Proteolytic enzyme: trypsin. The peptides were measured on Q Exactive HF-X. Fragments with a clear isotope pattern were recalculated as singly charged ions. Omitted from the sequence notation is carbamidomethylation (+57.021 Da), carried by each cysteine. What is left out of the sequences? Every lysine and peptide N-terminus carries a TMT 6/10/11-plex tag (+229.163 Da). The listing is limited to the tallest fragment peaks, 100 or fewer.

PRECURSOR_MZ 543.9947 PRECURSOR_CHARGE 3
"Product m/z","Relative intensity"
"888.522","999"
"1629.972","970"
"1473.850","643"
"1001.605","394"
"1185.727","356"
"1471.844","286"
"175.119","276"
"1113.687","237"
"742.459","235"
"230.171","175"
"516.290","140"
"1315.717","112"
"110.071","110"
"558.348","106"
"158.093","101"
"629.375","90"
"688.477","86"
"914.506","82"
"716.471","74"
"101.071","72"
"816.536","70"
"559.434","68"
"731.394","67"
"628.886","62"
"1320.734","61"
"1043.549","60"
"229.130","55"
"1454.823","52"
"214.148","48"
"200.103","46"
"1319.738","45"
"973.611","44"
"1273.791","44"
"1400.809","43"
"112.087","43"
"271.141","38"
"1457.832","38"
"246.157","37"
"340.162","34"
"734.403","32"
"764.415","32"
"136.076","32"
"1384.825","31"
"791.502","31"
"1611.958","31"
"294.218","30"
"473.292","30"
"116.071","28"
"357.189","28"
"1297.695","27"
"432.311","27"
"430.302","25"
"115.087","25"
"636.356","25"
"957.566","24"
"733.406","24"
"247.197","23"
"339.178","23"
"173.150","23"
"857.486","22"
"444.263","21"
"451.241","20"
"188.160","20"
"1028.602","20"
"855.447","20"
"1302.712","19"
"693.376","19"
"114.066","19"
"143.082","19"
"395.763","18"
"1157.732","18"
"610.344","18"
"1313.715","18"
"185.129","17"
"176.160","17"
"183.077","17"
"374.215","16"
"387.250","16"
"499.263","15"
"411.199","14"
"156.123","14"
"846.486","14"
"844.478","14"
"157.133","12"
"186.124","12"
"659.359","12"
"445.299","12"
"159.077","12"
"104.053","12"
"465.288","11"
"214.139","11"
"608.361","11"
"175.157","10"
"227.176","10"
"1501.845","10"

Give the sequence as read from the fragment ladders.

The 3+ precursor at m/z 543.9947 corresponds to a neutral mass of 1628.962 Da.

y ions, from the C-terminus, starting at water plus a proton (19.018):
y1 175.119: +156.101 = R
y2 246.157: +71.038 = A
y3 374.215: +128.058 = Q
y5 516.290: +142.075 = perhaps A + A
y6 629.375: +113.085 = L/I
y7 742.459: +113.084 = L/I
y8 857.486: +115.027 = D
y9 914.506: +57.020 = G
y10 1043.549: +129.043 = E
Whole peptide (MH+) minus the last y ion: 586.42 = K(+229.16) with the terminal +229.16

b ions read from the N-terminal end; the starting point is a proton (1.007):
b2 716.471: +715.464 = a gap, perhaps E + K(+229.16), after taking off the terminal +229.16
b4 888.522: +172.051 = a gap, perhaps D + G
b5 1001.605: +113.083 = L/I
b7 1185.727: +184.122 = a gap, perhaps A + L/I
b9 1384.825: +199.098 = a gap, perhaps A + Q
From the final b ion to the full peptide (MH+, water subtracted): 227.13 = a gap, perhaps A + R, or L/I + N, or Q + V

Between the cleavages of b 1185.727 and y 516.290, by the precursor mass: 71.04 = A
Between the cleavages of b 1185.727 and y 374.215, by the precursor mass: 71.03 = A

Peptide: KEGDLIAAQAR | calculated mass: 1628.962 Da. The masses do not tell L from I, so that choice is not read from the ladders.

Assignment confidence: 0.99
Ions assigned: 101.071 [Imm-Q], 112.087 [Imm-R-NH3], 115.087 [int AA-CO], 143.082 [int AA], 157.133 [int IA-CO], 158.093 [y(1)-NH3], 175.119 [y(1)], 185.129 [int IA], 200.103 [int AQ], 227.176 [int LI], 229.130 [y(2)-NH3], 230.171 [cleaved tag], 246.157 [y(2)], 271.141 [int AAQ], 294.218 [b(1)++], 357.189 [y(3)-NH3], 374.215 [y(3)], 387.250 [b(3)++], 499.263 [y(5)-NH3], 516.290 [y(5)], 559.434 [a(1)], 628.886 [b(8)++], 629.375 [y(6)], 688.477 [a(2)], 716.471 [b(2)], 742.459 [y(7)], 857.486 [y(8)], 888.522 [b(4)], 914.506 [y(9)], 973.611 [a(5)], 1001.605 [b(5)], 1043.549 [y(10)], 1157.732 [a(7)], 1185.727 [b(7)], 1384.825 [b(9)], 1629.972 [precursor]